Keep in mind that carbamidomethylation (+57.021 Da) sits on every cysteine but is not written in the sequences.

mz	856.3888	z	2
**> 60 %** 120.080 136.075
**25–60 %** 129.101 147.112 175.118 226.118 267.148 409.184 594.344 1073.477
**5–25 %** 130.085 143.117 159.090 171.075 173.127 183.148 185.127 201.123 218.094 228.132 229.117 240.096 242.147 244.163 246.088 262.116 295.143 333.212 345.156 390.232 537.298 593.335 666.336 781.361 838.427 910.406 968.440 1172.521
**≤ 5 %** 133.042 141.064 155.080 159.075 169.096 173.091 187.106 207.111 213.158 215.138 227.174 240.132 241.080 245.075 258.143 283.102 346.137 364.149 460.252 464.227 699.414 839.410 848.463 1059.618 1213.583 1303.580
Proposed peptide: FFNMVYEDEFGSVK
Chance of being right: 0.99
Precursor error: +1.8 ppm | Bond coverage: 11 of 13 | Protein match: Serine-threonine kinase receptor-associated protein (PTTT1_LOCUS19441, A0A8J9SUN8) | Protein positions: 272-285 | Species: Phaeodactylum tricornutum | Order not shown by the fragments: S12-V13
Assigned peaks:
| m/z | ion |
|---|---|
| 120.080 | immonium F |
| 129.101 | y1-H2O |
| 130.085 | y1-NH3 |
| 136.075 | immonium Y |
| 147.112 | y1 |
| 169.096 | internal SV-H2O |
| 187.106 | internal SV |
| 218.094 | internal NM-CO |
| 245.075 | internal ED |
| 246.088 | internal NM |
| 262.116 | internal FN |
| 267.148 | a2 |
| 295.143 | b2 |
| 333.212 | y3 |
| 345.156 | internal NMV |
| 390.232 | y4 |
| 409.184 | b3 |
| 537.298 | y5 |
| 666.336 | y6 |
| 781.361 | y7 |
| 910.406 | y8 |
| 1073.477 | y9 |
| 1172.521 | y10 |
| 1303.580 | y11 |

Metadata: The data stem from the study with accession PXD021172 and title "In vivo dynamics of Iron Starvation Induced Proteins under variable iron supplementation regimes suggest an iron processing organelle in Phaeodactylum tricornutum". Biological source: Phaeodactylum tricornutum. Recorded for this sample: material: cells. enzyme=trypsin. The data come from Q Exactive Plus.